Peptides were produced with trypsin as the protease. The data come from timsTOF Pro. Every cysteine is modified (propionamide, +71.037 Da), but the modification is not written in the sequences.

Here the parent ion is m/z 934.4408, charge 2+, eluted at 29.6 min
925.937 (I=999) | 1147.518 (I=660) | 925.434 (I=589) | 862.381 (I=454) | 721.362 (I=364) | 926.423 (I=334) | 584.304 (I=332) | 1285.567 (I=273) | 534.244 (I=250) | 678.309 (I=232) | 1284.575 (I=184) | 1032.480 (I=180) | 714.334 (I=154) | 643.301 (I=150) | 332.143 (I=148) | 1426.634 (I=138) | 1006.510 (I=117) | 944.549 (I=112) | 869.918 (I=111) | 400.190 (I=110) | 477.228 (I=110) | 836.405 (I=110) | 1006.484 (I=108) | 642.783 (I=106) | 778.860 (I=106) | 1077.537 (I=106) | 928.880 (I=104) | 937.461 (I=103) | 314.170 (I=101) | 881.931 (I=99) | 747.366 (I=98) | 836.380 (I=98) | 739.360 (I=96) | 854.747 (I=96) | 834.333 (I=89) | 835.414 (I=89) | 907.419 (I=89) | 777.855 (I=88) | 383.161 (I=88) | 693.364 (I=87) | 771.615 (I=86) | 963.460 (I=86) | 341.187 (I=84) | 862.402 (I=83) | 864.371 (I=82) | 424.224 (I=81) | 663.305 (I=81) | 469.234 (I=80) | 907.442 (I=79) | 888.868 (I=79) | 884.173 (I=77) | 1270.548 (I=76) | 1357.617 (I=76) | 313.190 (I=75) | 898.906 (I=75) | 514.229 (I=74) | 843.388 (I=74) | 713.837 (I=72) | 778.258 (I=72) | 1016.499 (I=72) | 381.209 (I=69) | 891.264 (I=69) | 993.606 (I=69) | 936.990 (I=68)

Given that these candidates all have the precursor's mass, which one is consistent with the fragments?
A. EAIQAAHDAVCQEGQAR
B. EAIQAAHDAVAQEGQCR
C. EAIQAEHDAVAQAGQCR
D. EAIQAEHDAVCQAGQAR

Option B. The b and y ions that match come to 16 for A, 19 for B, 8 for C and 6 for D.

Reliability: 0.99
Matched peaks:
prec-NH3++	925.937
y10+	1147.518
prec-H2O++	925.434
y7+	862.381
b7+	721.362
b6+	584.304
y11+ 13C	1285.567
y4+	534.244
y12++	678.309
y11+	1284.575
y9+	1032.480
y2-NH3+	332.143
y13+	1426.634
y16++	869.918
y3+	477.228
b10+	1006.484
y11++	642.783
b11+	1077.537
b3+	314.170
b8+	836.380
b9+	907.419
y14++	777.855
a7+	693.364
b4-H2O+	424.224
y13++	713.837